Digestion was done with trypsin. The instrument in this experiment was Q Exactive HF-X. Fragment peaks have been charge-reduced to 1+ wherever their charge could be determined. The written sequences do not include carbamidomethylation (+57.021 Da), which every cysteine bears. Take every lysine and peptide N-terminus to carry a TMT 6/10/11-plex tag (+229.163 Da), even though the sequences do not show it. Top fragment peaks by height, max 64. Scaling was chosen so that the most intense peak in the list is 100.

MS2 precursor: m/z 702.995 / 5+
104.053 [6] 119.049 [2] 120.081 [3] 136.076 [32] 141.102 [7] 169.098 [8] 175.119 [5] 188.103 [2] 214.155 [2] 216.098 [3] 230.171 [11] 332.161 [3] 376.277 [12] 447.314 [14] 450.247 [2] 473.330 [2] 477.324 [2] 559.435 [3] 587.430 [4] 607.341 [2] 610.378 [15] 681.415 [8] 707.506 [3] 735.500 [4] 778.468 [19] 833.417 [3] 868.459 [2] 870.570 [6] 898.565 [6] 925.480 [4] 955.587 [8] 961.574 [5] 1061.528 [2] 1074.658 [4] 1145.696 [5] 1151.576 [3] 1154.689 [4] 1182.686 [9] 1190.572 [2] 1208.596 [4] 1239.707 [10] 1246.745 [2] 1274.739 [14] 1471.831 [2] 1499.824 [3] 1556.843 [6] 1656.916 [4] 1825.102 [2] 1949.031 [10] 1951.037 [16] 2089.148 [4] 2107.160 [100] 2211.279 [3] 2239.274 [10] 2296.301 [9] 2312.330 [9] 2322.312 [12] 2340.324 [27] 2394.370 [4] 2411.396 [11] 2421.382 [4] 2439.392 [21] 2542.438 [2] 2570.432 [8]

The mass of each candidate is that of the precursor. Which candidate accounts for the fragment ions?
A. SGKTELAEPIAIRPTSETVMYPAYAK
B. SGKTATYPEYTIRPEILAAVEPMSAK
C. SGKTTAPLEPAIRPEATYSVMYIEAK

Which one? A, SGKTELAEPIAIRPTSETVMYPAYAK. Matched b and y ion counts: 14 for A, 3 for B and 2 for C.

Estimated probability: 0.99
Peak identities:
* 376.277 = y1
* 447.314 = y2
* 610.378 = y3
* 681.415 = y4
* 778.468 = y5
* 961.574 = b5
* 1074.658 = b6
* 1145.696 = b7
* 1274.739 = b8
* 1825.102 = b13
* 2239.274 = b17
* 2340.324 = b18
* 2439.392 = b19
* 2570.432 = b20
* 2322.312 = b18-18
* 2421.382 = b19-18
* 1246.745 = a8
* 2211.279 = a17
* 2312.330 = a18
* 2411.396 = a19
* 2542.438 = a20
* 141.102 = int PA-28
* 169.098 = int PA
* 332.161 = int YPA
* 104.053 = imm. M
* 136.076 = imm. Y
* 230.171 = cleaved tag